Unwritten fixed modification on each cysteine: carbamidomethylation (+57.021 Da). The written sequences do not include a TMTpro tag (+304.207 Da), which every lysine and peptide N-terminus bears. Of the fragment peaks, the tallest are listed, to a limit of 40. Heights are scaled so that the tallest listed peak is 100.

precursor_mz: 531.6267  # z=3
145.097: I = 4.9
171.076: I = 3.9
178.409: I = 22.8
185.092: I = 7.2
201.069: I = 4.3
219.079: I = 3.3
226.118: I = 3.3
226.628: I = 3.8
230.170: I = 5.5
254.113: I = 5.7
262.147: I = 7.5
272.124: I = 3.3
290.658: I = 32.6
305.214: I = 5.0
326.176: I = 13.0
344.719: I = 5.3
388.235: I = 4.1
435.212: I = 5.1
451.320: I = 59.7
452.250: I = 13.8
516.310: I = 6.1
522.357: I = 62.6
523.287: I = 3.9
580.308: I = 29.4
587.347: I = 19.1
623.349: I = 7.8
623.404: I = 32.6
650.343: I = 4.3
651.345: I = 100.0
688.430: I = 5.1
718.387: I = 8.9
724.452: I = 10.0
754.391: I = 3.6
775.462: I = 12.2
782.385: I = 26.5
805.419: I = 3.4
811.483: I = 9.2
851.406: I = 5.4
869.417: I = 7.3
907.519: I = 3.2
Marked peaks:
451.320 → y(1)
522.357 → y(2)
623.404 → y(3)
724.452 → y(4)
811.483 → y(5)
452.250 → b(1)
523.287 → b(2)
580.308 → b(3)
651.345 → b(4)
782.385 → b(5)
869.417 → b(6)
516.310 → b(3)-CH4SO
587.347 → b(4)-CH4SO
718.387 → b(5)-CH4SO
805.419 → b(6)-CH4SO
851.406 → b(6)-H2O
623.349 → a(4)
754.391 → a(5)
201.069 → internal-MS-H2O
219.079 → internal-MS
305.214 → intact tag
What it could be:
1. M[Oxidation]AGAMSTTAK (99%)
Mods: oxidation on M1 | Formula: C54[13C]14H119N13[15N]4O21S2 | Bond coverage: 9 of 9 | Source protein: Charged multivesicular body protein 2b (CHMP2B, Q9UQN3) | Protein positions: 98-107 | Protein's organism: Homo sapiens | Measured neutral mass: 1591.858 Da

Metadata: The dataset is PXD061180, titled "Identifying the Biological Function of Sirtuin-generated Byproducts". The sample was obtained from Homo sapiens. Sample details: strain: HCT116; material: cell lysate; extract: soluble fraction after 48-58 °C heat gradient; multiplexed treatments: water control, O-acetyl-ADP-ribose, ADP-ribose, nicotinamide, NAD, AMP (1 mM each). Peptides were produced with trypsin as the protease. Acquisition details: instrument Orbitrap Fusion Lumos, fragmentation HCD.